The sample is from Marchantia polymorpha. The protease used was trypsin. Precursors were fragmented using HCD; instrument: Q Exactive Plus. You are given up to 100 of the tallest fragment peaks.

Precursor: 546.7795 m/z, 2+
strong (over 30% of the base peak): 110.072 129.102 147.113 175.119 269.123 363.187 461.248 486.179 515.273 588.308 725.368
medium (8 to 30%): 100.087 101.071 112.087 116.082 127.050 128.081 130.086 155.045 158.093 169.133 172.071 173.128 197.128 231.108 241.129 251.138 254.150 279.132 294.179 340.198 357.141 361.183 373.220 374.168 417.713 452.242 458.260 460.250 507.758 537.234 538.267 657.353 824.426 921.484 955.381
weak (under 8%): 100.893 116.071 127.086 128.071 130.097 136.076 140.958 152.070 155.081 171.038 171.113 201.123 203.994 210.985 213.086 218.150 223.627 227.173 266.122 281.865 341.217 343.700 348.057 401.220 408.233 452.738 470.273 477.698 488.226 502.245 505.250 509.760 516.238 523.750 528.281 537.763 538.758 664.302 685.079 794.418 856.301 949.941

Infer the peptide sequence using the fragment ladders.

A precursor at m/z 546.7795 with charge 2+ means a neutral mass of 1091.544 Da.

The y ladder begins at 19.018 (water plus a proton) and is read from the C-terminus:
y1 175.119: +156.101 = R
y ion 361.183: +186.064 = perhaps W, or A + D, or E + G (order unknown)
y ion 460.250: +99.067 = V
y ion 588.308: +128.058 = Q
y ion 725.368: +137.060 = H
y ion 921.484: +196.116 = perhaps P + V (order unknown)
Going from the last y ion to the whole peptide (MH+): 171.07 = perhaps G + N (order unknown)

b fragments, read from the N-terminus, starting with one proton (1.007):
b2 172.071: +171.064 = perhaps G + N (order unknown)
b3 269.123: +97.052 = P
b5 505.250: +236.127 = perhaps H + V (order unknown)

The complement of y 725.368 lies 99.07 from b 269.123: V

Sequence with mass gaps: {171.064}PVHQV{186.064}R.

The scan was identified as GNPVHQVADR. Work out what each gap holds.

171.064 Da is GN, whose residues add up to 171.064.
186.064 Da is AD, whose residues add up to 186.064.
The whole peptide comes to 1091.547 Da, against 1091.544 measured.

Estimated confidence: 99%
Peak identities:
101.071,Imm-Q
110.072,Imm-H
112.087,Imm-R-NH3
155.045,b2-NH3
158.093,y1-NH3
169.133,internal-PV-CO
171.113,internal-VA
172.071,b2
175.119,y1
197.128,internal-PV
241.129,a3
266.122,internal-HQ
269.123,b3
361.183,y3
363.187,y6 2+
452.242,y8-H2O 2+
452.738,y8-NH3 2+
460.250,y4
461.248,y8 2+
488.226,b5-NH3
505.250,b5
509.760,y9-NH3 2+
538.267,parent-NH3 2+
588.308,y5
725.368,y6
921.484,y8